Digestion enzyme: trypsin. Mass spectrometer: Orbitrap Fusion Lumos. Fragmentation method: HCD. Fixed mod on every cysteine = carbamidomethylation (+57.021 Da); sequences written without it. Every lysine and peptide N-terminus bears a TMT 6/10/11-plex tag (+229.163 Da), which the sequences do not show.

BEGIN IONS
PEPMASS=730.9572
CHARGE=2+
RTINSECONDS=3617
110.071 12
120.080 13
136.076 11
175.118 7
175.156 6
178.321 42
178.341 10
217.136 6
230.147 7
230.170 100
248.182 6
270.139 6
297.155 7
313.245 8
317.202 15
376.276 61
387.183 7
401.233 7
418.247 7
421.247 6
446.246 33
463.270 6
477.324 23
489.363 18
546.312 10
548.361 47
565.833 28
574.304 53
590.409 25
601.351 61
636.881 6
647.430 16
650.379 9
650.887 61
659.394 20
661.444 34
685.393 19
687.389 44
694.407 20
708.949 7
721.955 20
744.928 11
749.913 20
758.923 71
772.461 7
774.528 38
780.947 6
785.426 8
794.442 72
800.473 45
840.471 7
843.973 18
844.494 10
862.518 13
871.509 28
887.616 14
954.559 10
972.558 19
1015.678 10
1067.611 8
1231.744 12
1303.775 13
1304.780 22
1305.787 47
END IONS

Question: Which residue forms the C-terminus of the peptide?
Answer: K, lysine.

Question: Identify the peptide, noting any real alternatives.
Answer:
1) SEQILATLK 99%

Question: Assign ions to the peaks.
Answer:
ion	m/z
intact tag	230.170
b1	317.202
y1	376.276
a2	418.247
b2	446.246
y2	489.363
a3	546.312
b3	574.304
y3	590.409
a4	659.394
y4	661.444
b4	687.389
parent-18^2+	721.955
y5	774.528
b5	800.473
b6	871.509
y6	887.616
b7	972.558
y7	1015.678

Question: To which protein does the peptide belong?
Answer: Pre-mRNA-processing factor 19 (PRPF19, Q9UMS4), residues 253 to 261.

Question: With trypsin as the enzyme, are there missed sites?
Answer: Count: 0.

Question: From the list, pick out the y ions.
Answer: y1, y2, y3, y4, y5, y6 and y7.

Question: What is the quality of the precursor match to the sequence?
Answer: Computed m/z 730.9581, giving -1.2 ppm error.